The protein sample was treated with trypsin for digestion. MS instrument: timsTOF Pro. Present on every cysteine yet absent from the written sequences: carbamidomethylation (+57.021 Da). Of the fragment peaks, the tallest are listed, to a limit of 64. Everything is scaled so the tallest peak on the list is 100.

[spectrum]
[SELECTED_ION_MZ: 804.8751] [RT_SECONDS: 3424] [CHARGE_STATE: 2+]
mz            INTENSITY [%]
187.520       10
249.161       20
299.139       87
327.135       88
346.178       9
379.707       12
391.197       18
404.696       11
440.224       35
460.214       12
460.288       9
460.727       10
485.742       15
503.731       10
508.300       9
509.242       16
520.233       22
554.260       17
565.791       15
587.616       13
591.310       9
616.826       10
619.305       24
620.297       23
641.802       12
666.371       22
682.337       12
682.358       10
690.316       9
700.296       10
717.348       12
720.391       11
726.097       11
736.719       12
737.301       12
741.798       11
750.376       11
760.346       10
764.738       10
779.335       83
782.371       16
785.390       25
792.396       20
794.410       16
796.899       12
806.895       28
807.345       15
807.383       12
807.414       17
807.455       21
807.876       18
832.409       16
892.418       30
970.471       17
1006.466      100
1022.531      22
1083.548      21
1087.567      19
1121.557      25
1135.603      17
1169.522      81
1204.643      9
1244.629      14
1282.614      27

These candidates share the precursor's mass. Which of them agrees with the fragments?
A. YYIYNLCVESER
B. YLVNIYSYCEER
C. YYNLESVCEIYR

Option A: YYIYNLCVESER. b and y ion matches: 12 for A, 0 for B and 4 for C.

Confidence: 99%
Identified fragments: y3 +SER = 391.197 | y4 +E = 520.233 | y5 +V = 619.305 | y6 +C = 779.335 | y7 +L = 892.418 | y8 +N = 1006.466 | y8++ = 503.731 | y9 +Y = 1169.522 | y10 +I = 1282.614 | y10++ = 641.802 | b2 +YY = 327.135 | b3 +I = 440.224 | b5-NH3 = 700.296 | a2 = 299.139 | internal YIYN = 554.260